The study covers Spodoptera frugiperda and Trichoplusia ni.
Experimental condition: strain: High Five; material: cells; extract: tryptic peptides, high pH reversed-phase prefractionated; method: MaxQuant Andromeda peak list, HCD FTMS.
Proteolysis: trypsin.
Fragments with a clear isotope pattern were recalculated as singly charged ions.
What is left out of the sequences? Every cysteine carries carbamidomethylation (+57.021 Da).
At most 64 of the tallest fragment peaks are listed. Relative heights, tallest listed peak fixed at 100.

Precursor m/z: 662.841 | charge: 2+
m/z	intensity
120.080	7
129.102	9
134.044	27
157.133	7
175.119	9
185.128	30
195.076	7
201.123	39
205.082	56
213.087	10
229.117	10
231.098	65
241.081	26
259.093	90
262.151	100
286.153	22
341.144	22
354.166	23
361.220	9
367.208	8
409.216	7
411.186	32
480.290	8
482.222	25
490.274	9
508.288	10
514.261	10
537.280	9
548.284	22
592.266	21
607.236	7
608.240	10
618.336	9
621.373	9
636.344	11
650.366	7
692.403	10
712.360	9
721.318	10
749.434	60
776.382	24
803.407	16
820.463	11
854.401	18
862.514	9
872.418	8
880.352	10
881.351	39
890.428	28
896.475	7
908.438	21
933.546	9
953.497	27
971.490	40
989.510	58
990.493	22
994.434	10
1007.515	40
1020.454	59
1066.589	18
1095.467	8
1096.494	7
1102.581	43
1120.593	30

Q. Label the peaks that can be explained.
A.
| m/z | ion |
|---|---|
| 259.093 | b2 |
| 231.098 | a2 |
| 989.510 | b10-18 |
| 205.082 | y2 |
| 1102.581 | b11-18 |
| 1007.515 | b10 |
| 411.186 | b4-18 |
| 1120.593 | b11 |
| 185.128 | int. AI |
| 890.428 | b9-18 |
| 134.044 | y1 |
| 953.497 | y10 |
| 241.081 | b2-18 |
| 482.222 | b5-18 |
| 354.166 | b3-18 |
| 908.438 | b9 |
| 1066.589 | y11 |
| 803.407 | b8-18 |
| 712.360 | y7 |
| 896.475 | y9 |
| 157.133 | int. AI-28 |
| 409.216 | int. IAHS |

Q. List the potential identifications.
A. EELGAIAHSVLAD
Probability: 99%

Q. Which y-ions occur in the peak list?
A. y1, y2, y7, y9, y10 and y11.

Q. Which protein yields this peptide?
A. Tyrosine-protein kinase (LOC113508413, A0A7E5X4A6, Trichoplusia ni), residues 683 to 695.

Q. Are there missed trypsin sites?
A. There are none.